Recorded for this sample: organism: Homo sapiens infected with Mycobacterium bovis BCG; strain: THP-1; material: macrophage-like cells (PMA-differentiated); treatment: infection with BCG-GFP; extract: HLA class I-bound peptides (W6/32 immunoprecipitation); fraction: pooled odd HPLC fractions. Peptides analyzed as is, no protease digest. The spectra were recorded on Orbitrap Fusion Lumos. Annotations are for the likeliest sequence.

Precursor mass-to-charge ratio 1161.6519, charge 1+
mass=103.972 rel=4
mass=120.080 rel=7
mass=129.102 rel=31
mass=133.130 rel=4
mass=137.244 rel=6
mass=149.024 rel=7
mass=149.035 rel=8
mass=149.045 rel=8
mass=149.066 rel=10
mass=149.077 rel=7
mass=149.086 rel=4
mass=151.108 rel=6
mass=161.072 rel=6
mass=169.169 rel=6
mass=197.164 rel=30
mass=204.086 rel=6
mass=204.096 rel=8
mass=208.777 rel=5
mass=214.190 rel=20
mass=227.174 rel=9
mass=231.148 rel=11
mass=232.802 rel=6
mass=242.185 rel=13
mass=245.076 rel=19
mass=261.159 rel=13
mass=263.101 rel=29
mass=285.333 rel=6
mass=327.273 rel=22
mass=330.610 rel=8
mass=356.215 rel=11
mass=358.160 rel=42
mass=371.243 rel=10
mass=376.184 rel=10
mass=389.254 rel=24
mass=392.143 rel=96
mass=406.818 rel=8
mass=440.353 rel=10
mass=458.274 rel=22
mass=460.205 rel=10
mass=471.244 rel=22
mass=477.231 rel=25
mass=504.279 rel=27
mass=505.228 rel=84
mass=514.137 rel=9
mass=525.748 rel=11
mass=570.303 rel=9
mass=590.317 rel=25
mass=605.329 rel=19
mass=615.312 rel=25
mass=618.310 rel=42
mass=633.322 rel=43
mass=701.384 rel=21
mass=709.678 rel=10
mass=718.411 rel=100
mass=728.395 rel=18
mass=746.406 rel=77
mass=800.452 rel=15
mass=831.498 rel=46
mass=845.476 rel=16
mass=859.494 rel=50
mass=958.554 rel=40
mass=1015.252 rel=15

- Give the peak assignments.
  y2 +NA at 204.096, b2 +KI at 242.185, b3 +F at 389.254, b4 +D at 504.279, b5 +E at 633.322, b6 +I at 746.406, b7 +L at 859.494, b8 +V at 958.554, b5-H2O at 615.312, b6-H2O at 728.395, a2 at 214.190, a5 at 605.329, a6 at 718.411, a7 at 831.498, internal EIL at 356.215, internal DEI at 358.160, internal IFD at 376.184, internal FDE at 392.143, internal DEIL at 471.244, internal IFDE at 505.228, immonium F at 120.080

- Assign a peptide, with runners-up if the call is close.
  KIFDEILVNA - secure, 99%

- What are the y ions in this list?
  y2.